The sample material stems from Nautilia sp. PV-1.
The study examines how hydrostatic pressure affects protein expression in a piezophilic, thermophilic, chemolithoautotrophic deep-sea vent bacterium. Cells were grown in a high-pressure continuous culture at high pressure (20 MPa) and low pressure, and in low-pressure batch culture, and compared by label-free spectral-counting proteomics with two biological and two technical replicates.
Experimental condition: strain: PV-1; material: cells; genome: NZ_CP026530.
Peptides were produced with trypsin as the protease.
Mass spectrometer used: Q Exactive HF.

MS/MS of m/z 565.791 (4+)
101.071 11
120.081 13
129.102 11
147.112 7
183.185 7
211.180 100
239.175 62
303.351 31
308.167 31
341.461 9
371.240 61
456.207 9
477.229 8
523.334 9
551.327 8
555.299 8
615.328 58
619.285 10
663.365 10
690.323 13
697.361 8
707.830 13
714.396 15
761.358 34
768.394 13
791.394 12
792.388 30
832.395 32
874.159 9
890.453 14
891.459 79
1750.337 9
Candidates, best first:
* TRIPM(ox)VQSGTIDIAAASM(ox)THK	fairly confident
Elemental formula: C94H162N28O32S2
Explained intensity: 42%
Cleavages seen: 8 of 20
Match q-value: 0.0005
Source protein: Extracellular solute-binding protein, family 3 (NAMH_0588, B9L8P6)
Measured neutral mass: 2259.135 Da
Order not shown by the fragments: T1-I3, P4-M5, Q7-I13, S17-H20
Fragment ions: 101.07 = Q immonium, 129.10 = y1-H2O, 147.11 = y1, 308.17 = b5²⁺, 371.24 = b3, 551.33 = b5-CH4SO, 615.33 = b5, 619.29 = y5, 690.32 = y6, 697.36 = y7-CH4SO, 714.40 = b6, 761.36 = y7, 768.39 = y8-CH4SO, 832.40 = y8